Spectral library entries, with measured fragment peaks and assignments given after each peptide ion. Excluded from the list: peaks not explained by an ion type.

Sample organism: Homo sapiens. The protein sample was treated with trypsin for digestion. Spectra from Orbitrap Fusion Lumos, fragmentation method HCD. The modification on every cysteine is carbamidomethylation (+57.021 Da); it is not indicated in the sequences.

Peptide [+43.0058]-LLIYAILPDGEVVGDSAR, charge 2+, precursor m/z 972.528
```text
129.102 [5%] a1
136.076 [5%] Imm-Y
157.097 [19%] b1
159.077 [2%] internal SA
175.119 [10%] y1
185.092 [3%] internal PD-CO
199.181 [2%] internal LI-CO
213.087 [3%] internal PD
227.176 [4%] internal LI
235.108 [5%] internal YA
242.187 [4%] a2
246.156 [2%] y2
249.160 [2%] internal IY-CO
270.182 [90%] b2
277.155 [6%] internal IY
286.140 [3%] internal GEV
333.188 [33%] y3
348.192 [11%] internal IYA
355.271 [7%] a3
383.266 [87%] b3
390.240 [3%] internal LIY
399.151 [5%] internal PDGE
461.277 [7%] internal LIYA
498.221 [4%] internal PDGEV
505.239 [6%] y5
546.329 [61%] b4
604.307 [4%] y6
617.367 [33%] b5
703.376 [7%] y7
889.439 [45%] y9
1004.465 [5%] y10
1083.505 [3%] y11-H2O
1084.499 [4%] y11-NH3
1101.518 [100%] y11
1214.603 [30%] y12
1327.689 [18%] y13
1398.726 [13%] y14
1561.788 [8%] y15
```
Probability: 0.90

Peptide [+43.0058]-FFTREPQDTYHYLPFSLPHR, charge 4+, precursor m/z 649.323
```text
110.072 [8%] Imm-H
120.081 [48%] Imm-F
136.076 [35%] Imm-Y
163.087 [39%] a1
175.119 [25%] y1
183.150 [14%] internal LP-CO
191.082 [13%] b1
205.119 [19%] y3(2+)
211.145 [10%] internal LP
226.119 [6%] internal PQ
227.103 [9%] internal EP
235.119 [8%] internal PH
301.131 [8%] internal YH
312.178 [9%] y2
392.204 [8%] y3-NH3
409.231 [100%] y3
427.238 [9%] y7(2+)
522.320 [11%] y4
609.348 [33%] y5
724.341 [7%] b5
733.329 [21%] b11(2+)
733.831 [23%] b11(2+)+i
756.418 [13%] y6
802.068 [7%] y19(3+)
802.403 [14%] y19(3+)+i
806.351 [6%] b12-NH3(2+)
814.862 [21%] b12(2+)
853.469 [74%] y7
862.892 [8%] b13-NH3(2+)
871.404 [25%] b13(2+)
966.554 [18%] y8
1027.976 [7%] b16-H2O(2+)
1064.481 [6%] b8
1129.623 [11%] y9
```
Probability: 0.90